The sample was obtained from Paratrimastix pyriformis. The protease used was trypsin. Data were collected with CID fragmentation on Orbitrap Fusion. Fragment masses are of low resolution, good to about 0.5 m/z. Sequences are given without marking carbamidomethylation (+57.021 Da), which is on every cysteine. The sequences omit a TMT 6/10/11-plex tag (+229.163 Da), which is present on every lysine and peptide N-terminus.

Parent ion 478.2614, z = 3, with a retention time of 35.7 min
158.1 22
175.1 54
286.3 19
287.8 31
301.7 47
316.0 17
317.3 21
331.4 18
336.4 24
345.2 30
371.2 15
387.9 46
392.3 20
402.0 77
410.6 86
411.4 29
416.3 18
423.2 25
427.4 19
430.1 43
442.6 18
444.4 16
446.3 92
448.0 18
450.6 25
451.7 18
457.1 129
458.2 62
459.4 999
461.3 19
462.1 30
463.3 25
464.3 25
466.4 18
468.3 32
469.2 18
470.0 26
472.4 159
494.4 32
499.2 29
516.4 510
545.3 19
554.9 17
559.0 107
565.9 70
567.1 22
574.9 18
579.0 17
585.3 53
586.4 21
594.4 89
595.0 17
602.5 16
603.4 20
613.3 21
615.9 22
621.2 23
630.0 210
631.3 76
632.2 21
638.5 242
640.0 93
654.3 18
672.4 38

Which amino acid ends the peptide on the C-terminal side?
Arginine (R).

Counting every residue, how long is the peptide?
Length: 10 residues.

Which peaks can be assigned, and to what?
175.1  y1 +R
631.3  y5
459.4  b6^2+
565.9  b8^2+ +NV
630.0  b9^2+ +Q
672.4  b4-17
516.4  y4 or b7^2+
632.2  y5 13C

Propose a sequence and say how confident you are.
RSESLDNVQR - 99%